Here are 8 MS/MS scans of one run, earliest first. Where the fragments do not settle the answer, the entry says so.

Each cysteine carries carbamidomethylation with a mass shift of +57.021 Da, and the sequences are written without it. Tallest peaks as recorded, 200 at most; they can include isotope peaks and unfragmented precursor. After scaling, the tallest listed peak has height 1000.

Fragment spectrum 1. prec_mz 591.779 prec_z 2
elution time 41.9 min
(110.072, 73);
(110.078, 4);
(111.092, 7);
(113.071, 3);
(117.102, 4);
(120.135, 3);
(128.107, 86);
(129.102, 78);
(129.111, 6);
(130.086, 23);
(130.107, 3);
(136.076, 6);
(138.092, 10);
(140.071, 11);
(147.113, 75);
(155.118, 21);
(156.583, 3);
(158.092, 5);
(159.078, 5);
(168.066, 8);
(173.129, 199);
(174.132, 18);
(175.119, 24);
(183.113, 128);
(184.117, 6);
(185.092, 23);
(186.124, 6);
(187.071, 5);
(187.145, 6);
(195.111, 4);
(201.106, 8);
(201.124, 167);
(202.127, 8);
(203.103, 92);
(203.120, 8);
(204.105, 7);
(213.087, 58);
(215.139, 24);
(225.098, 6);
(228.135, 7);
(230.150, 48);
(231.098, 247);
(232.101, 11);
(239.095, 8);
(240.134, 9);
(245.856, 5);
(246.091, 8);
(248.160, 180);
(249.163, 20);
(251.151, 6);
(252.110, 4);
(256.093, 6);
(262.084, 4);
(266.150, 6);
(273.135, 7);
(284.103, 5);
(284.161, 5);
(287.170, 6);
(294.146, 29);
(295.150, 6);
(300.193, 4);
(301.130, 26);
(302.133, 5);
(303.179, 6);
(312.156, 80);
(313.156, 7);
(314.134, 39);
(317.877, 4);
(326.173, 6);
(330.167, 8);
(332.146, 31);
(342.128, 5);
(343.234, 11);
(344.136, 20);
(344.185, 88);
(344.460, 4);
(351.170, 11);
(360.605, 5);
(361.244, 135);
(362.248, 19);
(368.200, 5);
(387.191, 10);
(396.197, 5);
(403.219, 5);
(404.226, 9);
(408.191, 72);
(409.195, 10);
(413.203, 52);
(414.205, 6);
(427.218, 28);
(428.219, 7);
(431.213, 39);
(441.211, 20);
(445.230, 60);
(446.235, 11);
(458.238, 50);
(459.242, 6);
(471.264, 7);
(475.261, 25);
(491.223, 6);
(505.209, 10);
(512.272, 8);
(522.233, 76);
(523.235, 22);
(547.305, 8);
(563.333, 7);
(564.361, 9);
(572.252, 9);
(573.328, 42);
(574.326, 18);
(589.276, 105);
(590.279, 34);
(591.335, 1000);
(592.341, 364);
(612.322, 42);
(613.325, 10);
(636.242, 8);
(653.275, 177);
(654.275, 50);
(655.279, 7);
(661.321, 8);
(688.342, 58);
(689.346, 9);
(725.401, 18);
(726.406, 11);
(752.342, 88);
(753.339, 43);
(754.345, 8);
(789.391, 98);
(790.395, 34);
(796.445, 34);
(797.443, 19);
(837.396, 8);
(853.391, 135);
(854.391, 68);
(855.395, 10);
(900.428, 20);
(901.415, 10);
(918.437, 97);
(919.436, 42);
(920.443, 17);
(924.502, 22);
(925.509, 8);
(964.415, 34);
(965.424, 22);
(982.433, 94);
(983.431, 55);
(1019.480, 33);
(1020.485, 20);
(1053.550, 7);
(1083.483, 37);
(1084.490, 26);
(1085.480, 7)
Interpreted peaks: [(147.113, "y1 +K"), (294.146, "y2 +M(ox)"), (351.170, "y3 +G"), (408.191, "y4 +G"), (522.233, "y5 +N"), (653.275, "y6 +M"), (752.342, "y7 +V"), (853.391, "y8 +T"), (982.433, "y9 +E"), (1083.483, "y10 +T"), (201.124, "b2 +VT"), (330.167, "b3 +E"), (431.213, "b4 +T"), (661.321, "b6 +VM"), (129.102, "y1-H2O"), (130.086, "y1-NH3"), (230.150, "y2-CH4SO"), (287.170, "y3-CH4SO"), (458.238, "y5-CH4SO"), (505.209, "y5-NH3"), (589.276, "y6-CH4SO"), (636.242, "y6-NH3"), (688.342, "y7-CH4SO"), (789.391, "y8-CH4SO"), (918.437, "y9-CH4SO"), (964.415, "y9-H2O"), (1019.480, "y10-CH4SO"), (183.113, "b2-H2O"), (312.156, "b3-H2O"), (413.203, "b4-H2O"), (512.272, "b5-H2O"), (173.129, "a2"), (403.219, "a4"), (262.084, "int(GGM(ox))"), (314.134, "int(TET-H2O)"), (332.146, "int(TET)"), (130.107, "y1-H2O iso1"), (174.132, "a2 iso1"), (184.117, "b2-H2O iso1"), (202.127, "b2 iso1"), (295.150, "y2 iso1"), (313.156, "b3-H2O iso1"), (409.195, "y4 iso1"), (414.205, "b4-H2O iso1"), (459.242, "y5-CH4SO iso1"), (523.235, "y5 iso1"), (590.279, "y6-CH4SO iso1"), (654.275, "y6 iso1"), (655.279, "y6 iso2"), (689.346, "y7-CH4SO iso1"), (753.339, "y7 iso1"), (754.345, "y7 iso2"), (790.395, "y8-CH4SO iso1"), (854.391, "y8 iso1"), (855.395, "y8 iso2"), (919.436, "y9-CH4SO iso1"), (920.443, "y9-CH4SO iso2"), (965.424, "y9-H2O iso1"), (983.431, "y9 iso1"), (1020.485, "y10-CH4SO iso1"), (1084.490, "y10 iso1")]
Assignment: VTETVMNGGM(ox)K, very high
Mods: oxidation on M10

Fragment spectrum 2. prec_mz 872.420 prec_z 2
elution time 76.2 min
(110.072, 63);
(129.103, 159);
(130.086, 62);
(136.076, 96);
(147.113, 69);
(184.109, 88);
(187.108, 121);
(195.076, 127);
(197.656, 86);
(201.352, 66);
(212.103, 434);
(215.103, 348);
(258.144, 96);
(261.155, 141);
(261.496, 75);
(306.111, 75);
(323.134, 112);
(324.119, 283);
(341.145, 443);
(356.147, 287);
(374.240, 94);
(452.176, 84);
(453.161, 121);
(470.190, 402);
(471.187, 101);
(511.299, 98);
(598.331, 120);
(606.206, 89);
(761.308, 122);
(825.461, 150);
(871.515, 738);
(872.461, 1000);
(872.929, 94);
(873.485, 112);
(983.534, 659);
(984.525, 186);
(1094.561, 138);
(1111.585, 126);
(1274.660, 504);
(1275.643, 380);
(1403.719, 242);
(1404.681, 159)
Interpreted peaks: [(147.113, "y1 +K"), (261.155, "y2 +N"), (374.240, "y3 +L"), (511.299, "y4 +H"), (598.331, "y5 +S"), (825.461, "y7 +LN"), (983.534, "y9 +GT"), (1111.585, "y10 +Q"), (1274.660, "y11 +Y"), (1403.719, "y12 +E"), (212.103, "b2 +NP"), (341.145, "b3 +E"), (470.190, "b4 +E"), (761.308, "b6 +YQ"), (129.103, "y1-H2O"), (130.086, "y1-NH3"), (1094.561, "y10-NH3"), (195.076, "b2-NH3"), (323.134, "b3-H2O"), (324.119, "b3-NH3"), (452.176, "b4-H2O"), (453.161, "b4-NH3"), (184.109, "a2"), (356.147, "int(PEE)"), (110.072, "Imm-H"), (136.076, "Imm-Y")]
Assignment: NPEEYQGTLNSHLNK, very high
Mods: none

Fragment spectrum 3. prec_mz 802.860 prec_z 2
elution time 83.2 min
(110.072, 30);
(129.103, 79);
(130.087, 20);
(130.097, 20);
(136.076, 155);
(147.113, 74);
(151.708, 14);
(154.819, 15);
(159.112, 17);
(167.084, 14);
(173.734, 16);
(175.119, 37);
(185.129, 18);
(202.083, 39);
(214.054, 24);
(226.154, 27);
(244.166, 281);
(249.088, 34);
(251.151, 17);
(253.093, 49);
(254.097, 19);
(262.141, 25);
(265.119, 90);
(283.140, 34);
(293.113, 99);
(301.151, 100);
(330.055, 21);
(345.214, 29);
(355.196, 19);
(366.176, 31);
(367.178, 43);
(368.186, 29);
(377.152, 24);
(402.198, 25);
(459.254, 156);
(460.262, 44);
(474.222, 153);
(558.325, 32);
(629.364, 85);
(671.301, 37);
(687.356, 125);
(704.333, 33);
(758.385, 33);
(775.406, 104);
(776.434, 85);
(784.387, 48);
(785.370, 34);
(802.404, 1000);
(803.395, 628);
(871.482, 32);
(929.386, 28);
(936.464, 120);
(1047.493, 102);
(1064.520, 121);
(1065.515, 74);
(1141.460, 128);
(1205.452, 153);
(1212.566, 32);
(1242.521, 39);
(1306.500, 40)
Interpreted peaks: [(147.113, "y1 +K"), (244.166, "y2 +P"), (459.254, "y4 +SQ"), (558.325, "y5 +V"), (629.364, "y6 +A"), (776.434, "y7 +F"), (936.464, "y8 +C"), (1064.520, "y9 +Q"), (293.113, "b2 +YE"), (129.103, "y1-H2O"), (130.087, "y1-NH3"), (226.154, "y2-H2O"), (355.196, "y3-NH3"), (1047.493, "y9-NH3"), (265.119, "a2"), (249.088, "int(TM(ox))"), (377.152, "int(TM(ox)Q)"), (136.076, "Imm-Y"), (460.262, "y4 iso1"), (1065.515, "y9 iso1")]
Assignment: YETM(ox)QCFAVSQPK, very high
Mods: oxidation on M4

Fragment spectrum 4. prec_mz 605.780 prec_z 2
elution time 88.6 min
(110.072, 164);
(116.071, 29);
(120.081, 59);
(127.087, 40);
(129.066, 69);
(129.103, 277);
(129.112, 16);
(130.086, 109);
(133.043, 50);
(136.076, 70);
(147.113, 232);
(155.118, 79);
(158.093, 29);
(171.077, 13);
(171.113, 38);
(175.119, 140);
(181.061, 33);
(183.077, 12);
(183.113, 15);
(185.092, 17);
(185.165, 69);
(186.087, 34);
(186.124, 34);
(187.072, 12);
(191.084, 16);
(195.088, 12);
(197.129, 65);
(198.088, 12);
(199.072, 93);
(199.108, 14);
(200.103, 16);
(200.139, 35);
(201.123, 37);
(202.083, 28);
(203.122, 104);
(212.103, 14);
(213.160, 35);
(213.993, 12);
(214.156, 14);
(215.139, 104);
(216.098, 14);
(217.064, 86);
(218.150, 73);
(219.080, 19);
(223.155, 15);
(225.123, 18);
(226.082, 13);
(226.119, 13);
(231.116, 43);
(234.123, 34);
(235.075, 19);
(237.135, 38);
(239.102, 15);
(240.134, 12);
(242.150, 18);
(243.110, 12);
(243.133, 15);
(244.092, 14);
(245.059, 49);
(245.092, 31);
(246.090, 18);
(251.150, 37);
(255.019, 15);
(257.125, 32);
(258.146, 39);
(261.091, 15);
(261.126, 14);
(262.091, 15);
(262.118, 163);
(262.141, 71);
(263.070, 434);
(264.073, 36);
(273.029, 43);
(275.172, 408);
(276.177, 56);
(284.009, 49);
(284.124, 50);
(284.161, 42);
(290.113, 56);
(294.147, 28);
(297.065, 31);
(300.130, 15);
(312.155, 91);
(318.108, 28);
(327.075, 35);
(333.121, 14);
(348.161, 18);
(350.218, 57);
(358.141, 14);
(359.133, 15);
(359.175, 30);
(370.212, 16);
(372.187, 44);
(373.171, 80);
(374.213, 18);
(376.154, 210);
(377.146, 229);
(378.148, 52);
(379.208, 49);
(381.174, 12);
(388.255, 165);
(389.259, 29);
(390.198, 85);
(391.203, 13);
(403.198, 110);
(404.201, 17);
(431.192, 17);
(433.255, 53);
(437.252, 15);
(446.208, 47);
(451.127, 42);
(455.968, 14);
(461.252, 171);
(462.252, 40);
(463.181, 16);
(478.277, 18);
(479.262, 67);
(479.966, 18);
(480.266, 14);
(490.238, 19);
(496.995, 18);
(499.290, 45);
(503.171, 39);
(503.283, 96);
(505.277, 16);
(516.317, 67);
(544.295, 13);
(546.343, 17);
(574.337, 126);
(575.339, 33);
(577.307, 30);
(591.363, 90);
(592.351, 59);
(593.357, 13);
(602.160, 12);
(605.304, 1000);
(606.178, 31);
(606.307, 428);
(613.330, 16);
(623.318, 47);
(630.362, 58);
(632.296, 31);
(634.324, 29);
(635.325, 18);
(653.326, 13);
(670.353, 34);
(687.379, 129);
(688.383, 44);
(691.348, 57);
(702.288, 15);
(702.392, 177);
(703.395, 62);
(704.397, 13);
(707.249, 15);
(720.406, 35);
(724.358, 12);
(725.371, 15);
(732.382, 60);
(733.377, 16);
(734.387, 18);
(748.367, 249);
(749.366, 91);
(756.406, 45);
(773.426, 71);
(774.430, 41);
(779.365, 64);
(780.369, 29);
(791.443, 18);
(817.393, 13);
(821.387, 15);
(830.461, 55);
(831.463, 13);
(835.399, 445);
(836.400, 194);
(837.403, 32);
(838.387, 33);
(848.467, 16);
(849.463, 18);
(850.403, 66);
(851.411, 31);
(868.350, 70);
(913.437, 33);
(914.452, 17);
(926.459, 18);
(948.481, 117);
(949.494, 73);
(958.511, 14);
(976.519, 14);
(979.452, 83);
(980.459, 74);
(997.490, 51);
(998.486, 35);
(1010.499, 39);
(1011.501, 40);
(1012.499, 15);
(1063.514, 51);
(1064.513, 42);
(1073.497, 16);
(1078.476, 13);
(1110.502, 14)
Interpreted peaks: [(147.113, "y1 +K"), (262.141, "y2 +D"), (390.198, "y3 +Q"), (503.283, "y4 +L"), (634.324, "y5 +M"), (691.348, "y6 +G"), (748.367, "y7 +G"), (835.399, "y8 +S"), (948.481, "y9 +L"), (1063.514, "y10 +D"), (263.070, "b2 +M(ox)D"), (376.154, "b3 +L"), (129.103, "y1-H2O"), (130.086, "y1-NH3"), (372.187, "y3-H2O"), (373.171, "y3-NH3"), (817.393, "y8-H2O"), (199.072, "b2-CH4SO"), (245.059, "b2-H2O"), (312.155, "b3-CH4SO"), (358.141, "b3-H2O"), (235.075, "a2"), (348.161, "a3"), (202.083, "int(SGG)"), (240.134, "int(LSG-H2O)"), (246.090, "int(GGM)"), (258.146, "int(LSG)"), (333.121, "int(SGGM)"), (359.175, "int(GGML)"), (264.073, "b2 iso1"), (391.203, "y3 iso1"), (635.325, "y5 iso1"), (749.366, "y7 iso1"), (836.400, "y8 iso1"), (837.403, "y8 iso2"), (1064.513, "y10 iso1")]
Assignment: M(ox)DLSGGMLQDK, high
Mods: oxidation on M1

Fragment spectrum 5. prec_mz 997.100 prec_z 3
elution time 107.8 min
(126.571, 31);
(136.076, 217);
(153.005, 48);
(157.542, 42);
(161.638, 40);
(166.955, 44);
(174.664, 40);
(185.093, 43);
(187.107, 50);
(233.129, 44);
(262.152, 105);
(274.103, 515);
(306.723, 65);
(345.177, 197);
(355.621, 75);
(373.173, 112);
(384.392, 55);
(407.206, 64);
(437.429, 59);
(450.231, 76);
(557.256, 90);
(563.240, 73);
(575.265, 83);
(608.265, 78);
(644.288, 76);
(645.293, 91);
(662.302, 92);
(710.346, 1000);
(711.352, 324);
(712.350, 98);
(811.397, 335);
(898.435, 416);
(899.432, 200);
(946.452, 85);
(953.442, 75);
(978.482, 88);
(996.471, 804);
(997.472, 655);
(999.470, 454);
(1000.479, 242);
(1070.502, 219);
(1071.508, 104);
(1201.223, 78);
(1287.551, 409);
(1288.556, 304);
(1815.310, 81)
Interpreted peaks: [(262.152, "y2 +SR"), (450.231, "y4 +ST"), (710.346, "y6 +PY"), (811.397, "y7 +T"), (898.435, "y8 +S"), (999.470, "y9 +T"), (1070.502, "y10 +A"), (1287.551, "y12 +GC"), (644.288, "y12^2"), (274.103, "b3 +SAD"), (373.173, "b4 +V"), (575.265, "b6 +TT"), (662.302, "b7 +S"), (557.256, "b6-H2O"), (345.177, "a4"), (185.093, "int(SP)"), (136.076, "Imm-Y"), (711.352, "y6 iso1"), (712.350, "y6 iso2"), (899.432, "y8 iso1"), (1000.479, "y9 iso1"), (1071.508, "y10 iso1"), (1288.556, "y12 iso1")]
Assignment: SADVTTSPYADTQNSYGCATSTPYSTSR via the M+1 peak, high
Mods: only the fixed ones

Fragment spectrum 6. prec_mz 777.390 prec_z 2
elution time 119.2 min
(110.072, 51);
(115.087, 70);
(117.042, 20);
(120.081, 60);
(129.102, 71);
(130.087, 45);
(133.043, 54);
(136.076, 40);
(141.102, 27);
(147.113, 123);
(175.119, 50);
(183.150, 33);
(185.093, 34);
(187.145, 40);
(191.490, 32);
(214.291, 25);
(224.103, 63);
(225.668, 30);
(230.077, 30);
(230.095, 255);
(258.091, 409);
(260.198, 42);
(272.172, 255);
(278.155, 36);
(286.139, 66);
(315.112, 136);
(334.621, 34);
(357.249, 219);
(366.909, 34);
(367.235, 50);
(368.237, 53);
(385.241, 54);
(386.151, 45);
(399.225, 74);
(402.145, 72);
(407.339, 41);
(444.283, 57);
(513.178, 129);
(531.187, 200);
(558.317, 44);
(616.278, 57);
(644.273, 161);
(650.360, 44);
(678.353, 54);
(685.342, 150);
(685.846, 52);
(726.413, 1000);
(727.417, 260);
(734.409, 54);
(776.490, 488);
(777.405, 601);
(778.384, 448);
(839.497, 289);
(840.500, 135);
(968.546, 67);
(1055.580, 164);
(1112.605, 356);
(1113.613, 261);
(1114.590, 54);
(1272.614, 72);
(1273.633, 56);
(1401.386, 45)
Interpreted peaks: [(147.113, "y1 +K"), (260.198, "y2 +L"), (357.249, "y3 +P"), (444.283, "y4 +S"), (558.317, "y5 +N"), (726.413, "y7 +PA"), (839.497, "y8 +L"), (968.546, "y9 +E"), (1055.580, "y10 +S"), (1112.605, "y11 +G"), (1272.614, "y12 +C"), (685.342, "y13^2 +P"), (185.093, "b2 +(ac)-AA"), (129.102, "y1-H2O"), (130.087, "y1-NH3"), (230.095, "int(PC-CO)"), (258.091, "int(PC)"), (315.112, "int(PCG)"), (386.151, "int(APCG)"), (402.145, "int(PCGS)"), (531.187, "int(PCGSE)"), (644.273, "int(PCGSEL)"), (133.043, "Imm-C(cam)"), (685.846, "y13^2 iso1"), (727.417, "y7 iso1"), (840.500, "y8 iso1"), (1113.613, "y11 iso1")]
Assignment: (ac)-AAPCGSELPANSPLK, high
Mods: acetylation on the N-terminus

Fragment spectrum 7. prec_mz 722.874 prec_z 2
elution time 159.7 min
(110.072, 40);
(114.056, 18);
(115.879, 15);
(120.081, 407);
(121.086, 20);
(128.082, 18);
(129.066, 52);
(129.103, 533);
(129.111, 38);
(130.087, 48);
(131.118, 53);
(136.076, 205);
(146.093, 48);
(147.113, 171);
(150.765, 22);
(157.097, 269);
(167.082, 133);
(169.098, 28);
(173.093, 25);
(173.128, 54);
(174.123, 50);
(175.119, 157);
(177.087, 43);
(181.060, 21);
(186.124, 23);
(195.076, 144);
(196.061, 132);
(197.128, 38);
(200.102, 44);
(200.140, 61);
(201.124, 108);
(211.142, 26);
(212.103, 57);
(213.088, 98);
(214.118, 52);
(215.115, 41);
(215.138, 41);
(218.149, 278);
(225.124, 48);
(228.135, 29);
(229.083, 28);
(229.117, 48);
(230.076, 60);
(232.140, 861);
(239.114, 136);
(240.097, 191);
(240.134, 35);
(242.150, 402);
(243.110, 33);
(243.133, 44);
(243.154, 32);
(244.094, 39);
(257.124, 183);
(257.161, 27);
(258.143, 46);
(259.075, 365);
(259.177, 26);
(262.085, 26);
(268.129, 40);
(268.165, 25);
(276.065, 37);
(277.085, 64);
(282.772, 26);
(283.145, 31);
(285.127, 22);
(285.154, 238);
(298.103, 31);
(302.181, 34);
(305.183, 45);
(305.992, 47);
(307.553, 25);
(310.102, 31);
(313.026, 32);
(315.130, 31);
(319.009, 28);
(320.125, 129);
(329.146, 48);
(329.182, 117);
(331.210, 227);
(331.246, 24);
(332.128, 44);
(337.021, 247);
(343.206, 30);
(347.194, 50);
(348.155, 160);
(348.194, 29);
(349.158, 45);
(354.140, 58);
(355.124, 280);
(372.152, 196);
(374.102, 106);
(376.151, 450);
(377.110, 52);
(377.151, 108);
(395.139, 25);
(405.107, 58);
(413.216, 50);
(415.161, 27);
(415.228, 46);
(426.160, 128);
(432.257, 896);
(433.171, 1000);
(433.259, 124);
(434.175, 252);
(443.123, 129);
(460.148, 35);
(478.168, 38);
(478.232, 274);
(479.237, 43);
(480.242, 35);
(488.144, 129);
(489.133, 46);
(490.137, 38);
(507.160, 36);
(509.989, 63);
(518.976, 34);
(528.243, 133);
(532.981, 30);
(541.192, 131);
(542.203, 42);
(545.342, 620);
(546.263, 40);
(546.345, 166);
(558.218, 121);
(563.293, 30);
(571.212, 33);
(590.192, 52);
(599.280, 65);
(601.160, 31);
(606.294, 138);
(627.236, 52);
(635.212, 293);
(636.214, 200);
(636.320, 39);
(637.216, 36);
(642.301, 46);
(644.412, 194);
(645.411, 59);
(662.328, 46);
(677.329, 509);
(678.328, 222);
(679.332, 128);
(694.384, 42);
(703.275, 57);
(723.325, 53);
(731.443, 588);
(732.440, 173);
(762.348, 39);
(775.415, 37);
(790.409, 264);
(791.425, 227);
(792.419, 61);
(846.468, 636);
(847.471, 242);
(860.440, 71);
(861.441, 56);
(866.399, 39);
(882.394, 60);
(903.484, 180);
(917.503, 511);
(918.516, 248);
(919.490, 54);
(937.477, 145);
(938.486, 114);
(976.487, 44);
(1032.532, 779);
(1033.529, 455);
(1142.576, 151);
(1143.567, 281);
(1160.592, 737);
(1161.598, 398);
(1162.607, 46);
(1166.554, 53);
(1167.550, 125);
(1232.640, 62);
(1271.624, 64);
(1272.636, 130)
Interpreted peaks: [(175.119, "y1 +R"), (232.140, "y2 +G"), (331.210, "y3 +V"), (432.257, "y4 +T"), (545.342, "y5 +I"), (644.412, "y6 +V"), (731.443, "y7 +S"), (846.468, "y8 +D"), (917.503, "y9 +A"), (1032.532, "y10 +D"), (1160.592, "y11 +Q"), (157.097, "b1 +(carb)-I"), (285.154, "b2 +Q"), (413.216, "b3 +Q"), (528.243, "b4 +D"), (599.280, "b5 +A"), (215.115, "y2-NH3"), (415.228, "y4-NH3"), (1142.576, "y11-H2O"), (1143.567, "y11-NH3"), (1271.624, "y12-NH3"), (636.320, "y12-NH3^2"), (268.129, "b2-NH3"), (882.394, "b8-H2O"), (129.103, "a1"), (257.161, "a2"), (173.128, "int(TV-CO)"), (197.128, "int(IT-H2O)"), (201.124, "int(TV)"), (215.138, "int(IT)"), (240.134, "int(TVG-H2O)"), (244.094, "int(QD)"), (257.124, "int(QQ)"), (258.143, "int(TVG)"), (315.130, "int(QDA)"), (372.152, "int(QQD)"), (433.259, "y4 iso1"), (546.345, "y5 iso1"), (645.411, "y6 iso1"), (732.440, "y7 iso1"), (847.471, "y8 iso1"), (1033.529, "y10 iso1"), (1161.598, "y11 iso1"), (1162.607, "y11 iso2")]
Assignment: (carb)-IQQDADSVITVGR, very high
Mods: carbamylation on the N-terminus
Apparently also in the isolation window: EM(ox)DNFLAQMEAK/2 at m/z 721.82, with y1 147.113, y2 218.149, b2 277.085, y3 347.194, y4 478.232, y5 606.294, y6 677.329, y7 790.409, y8 937.477, y10 1166.554

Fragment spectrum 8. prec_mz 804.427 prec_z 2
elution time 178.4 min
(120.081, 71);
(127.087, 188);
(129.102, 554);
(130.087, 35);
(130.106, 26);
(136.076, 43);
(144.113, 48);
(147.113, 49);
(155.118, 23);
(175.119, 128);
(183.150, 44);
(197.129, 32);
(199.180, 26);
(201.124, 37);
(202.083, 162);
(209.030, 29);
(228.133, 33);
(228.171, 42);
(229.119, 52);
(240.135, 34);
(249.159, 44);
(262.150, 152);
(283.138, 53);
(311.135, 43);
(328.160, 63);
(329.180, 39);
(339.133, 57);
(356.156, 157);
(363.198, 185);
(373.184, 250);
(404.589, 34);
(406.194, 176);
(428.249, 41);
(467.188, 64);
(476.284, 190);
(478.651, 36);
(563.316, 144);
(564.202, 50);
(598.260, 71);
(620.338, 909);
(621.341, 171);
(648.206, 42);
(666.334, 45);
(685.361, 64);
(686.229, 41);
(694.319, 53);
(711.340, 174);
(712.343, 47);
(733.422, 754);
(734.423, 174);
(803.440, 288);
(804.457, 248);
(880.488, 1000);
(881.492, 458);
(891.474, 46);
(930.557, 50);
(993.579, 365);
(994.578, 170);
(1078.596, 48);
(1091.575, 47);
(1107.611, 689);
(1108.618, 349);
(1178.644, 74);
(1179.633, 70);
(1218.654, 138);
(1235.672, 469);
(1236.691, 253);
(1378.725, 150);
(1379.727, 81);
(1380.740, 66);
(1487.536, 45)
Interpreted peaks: [(175.119, "y1 +R"), (262.150, "y2 +S"), (363.198, "y3 +T"), (476.284, "y4 +L"), (563.316, "y5 +S"), (620.338, "y6 +G"), (733.422, "y7 +L"), (880.488, "y8 +F"), (993.579, "y9 +L"), (1107.611, "y10 +N"), (1235.672, "y11 +Q"), (373.184, "b3 +(carb)-SNK"), (1218.654, "y11-NH3"), (356.156, "b3-NH3"), (598.260, "b5-NH3"), (711.340, "b6-NH3"), (201.124, "int(SL)"), (228.133, "int(NL)"), (120.081, "Imm-F"), (621.341, "y6 iso1"), (712.343, "b6-NH3 iso1"), (734.423, "y7 iso1"), (881.492, "y8 iso1"), (994.578, "y9 iso1"), (1108.618, "y10 iso1")]
Assignment: (carb)-SNKQNLFLGSLTSR, moderate; alternatively SNK(carb)QNLFLGSLTSR, very low
Apparently also in the isolation window: KVAETAVQLFISGDK/2 at m/z 803.45, with y1 147.113, b2 228.171, y4 406.194, b4 428.249, y11 1178.644, y13 1378.725

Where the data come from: The biological source of the sample is Homo sapiens. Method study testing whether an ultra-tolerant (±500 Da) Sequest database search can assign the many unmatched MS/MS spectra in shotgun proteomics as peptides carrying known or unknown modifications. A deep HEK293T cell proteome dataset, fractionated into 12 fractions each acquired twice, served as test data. Conditions of this sample: strain: HEK293T; material: cells; method: Q Exactive, data-dependent MS/MS. Proteins were subjected to digestion with trypsin. Fragmentation type: HCD.